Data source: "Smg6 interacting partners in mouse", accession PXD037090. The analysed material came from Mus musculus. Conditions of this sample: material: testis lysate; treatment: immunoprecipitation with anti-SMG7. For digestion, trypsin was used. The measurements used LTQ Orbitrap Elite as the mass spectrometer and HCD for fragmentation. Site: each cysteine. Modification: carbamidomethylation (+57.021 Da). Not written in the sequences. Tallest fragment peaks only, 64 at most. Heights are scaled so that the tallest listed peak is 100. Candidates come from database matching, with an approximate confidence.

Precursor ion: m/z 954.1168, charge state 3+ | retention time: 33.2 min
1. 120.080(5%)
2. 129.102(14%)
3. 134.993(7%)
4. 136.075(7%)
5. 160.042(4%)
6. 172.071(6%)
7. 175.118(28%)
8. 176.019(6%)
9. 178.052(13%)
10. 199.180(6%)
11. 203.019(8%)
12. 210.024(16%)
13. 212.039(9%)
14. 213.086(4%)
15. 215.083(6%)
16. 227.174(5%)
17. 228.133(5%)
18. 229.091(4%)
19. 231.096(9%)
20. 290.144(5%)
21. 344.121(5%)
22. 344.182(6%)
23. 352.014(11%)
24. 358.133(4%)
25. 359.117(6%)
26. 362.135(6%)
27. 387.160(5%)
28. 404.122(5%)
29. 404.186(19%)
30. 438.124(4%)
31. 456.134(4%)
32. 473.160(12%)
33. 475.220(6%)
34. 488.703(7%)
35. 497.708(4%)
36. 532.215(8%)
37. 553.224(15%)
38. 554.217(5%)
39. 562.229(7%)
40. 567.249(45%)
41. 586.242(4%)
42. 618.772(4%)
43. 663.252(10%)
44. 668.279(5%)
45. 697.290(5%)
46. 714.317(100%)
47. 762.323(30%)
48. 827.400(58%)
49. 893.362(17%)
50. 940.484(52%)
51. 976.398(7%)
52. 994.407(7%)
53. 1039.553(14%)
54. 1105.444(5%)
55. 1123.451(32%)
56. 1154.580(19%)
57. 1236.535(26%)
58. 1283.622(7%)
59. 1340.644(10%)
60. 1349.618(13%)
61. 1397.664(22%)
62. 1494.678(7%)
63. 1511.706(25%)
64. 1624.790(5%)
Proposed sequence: KCQDMVMTELINGGEDVLIFYNDR
Estimated confidence: very high, 99%
Elemental formula: C122H194N32O41S3
Theoretical neutral mass: 2859.3241 Da
Precursor mass error: +1.5 ppm
From protein: Inositol 1,4,5-trisphosphate-gated calcium channel ITPR2 (Itpr2, Q9Z329)
Measured neutral mass: 2859.329 Da
Order taken from the database: K1-D4
What each peak is:
1. 120.080(5%) (F immonium)
2. 129.102(14%) (?)
3. 134.993(7%) (?)
4. 136.075(7%) (Y immonium)
5. 160.042(4%) (?)
6. 172.071(6%) (NG internal)
7. 175.118(28%) (y1+)
8. 176.019(6%) (?)
9. 178.052(13%) (?)
10. 199.180(6%) (LI-CO internal)
11. 203.019(8%) (?)
12. 210.024(16%) (?)
13. 212.039(9%) (?)
14. 213.086(4%) (TE-H2O internal)
15. 215.083(6%) (?)
16. 227.174(5%) (LI internal)
17. 228.133(5%) (IN internal)
18. 229.091(4%) (NGG internal)
19. 231.096(9%) (TE internal)
20. 290.144(5%) (y2+)
21. 344.121(5%) (?)
22. 344.182(6%) (TEL internal)
23. 352.014(11%) (?)
24. 358.133(4%) (NGGE internal)
25. 359.117(6%) (GGED internal)
26. 362.135(6%) (MTE internal)
27. 387.160(5%) (y3-NH3+)
28. 404.122(5%) (CQD internal)
29. 404.186(19%) (y3+)
30. 438.124(4%) (?)
31. 456.134(4%) (?)
32. 473.160(12%) (?)
33. 475.220(6%) (MTEL internal)
34. 488.703(7%) (b8-H2O++)
35. 497.708(4%) (b8++)
36. 532.215(8%) (b4+)
37. 553.224(15%) (b9-H2O++)
38. 554.217(5%) (?)
39. 562.229(7%) (b9++)
40. 567.249(45%) (y4+)
41. 586.242(4%) (?)
42. 618.772(4%) (b10++)
43. 663.252(10%) (b5+)
44. 668.279(5%) (?)
45. 697.290(5%) (y5-NH3+)
46. 714.317(100%) (y5+)
47. 762.323(30%) (b6+)
48. 827.400(58%) (y6+)
49. 893.362(17%) (b7+)
50. 940.484(52%) (y7+)
51. 976.398(7%) (b8-H2O+)
52. 994.407(7%) (b8+)
53. 1039.553(14%) (y8+)
54. 1105.444(5%) (b9-H2O+)
55. 1123.451(32%) (b9+)
56. 1154.580(19%) (y9+)
57. 1236.535(26%) (b10+)
58. 1283.622(7%) (y10+)
59. 1340.644(10%) (y11+)
60. 1349.618(13%) (b11+)
61. 1397.664(22%) (y12+)
62. 1494.678(7%) (y13-NH3+)
63. 1511.706(25%) (y13+)
64. 1624.790(5%) (y14+)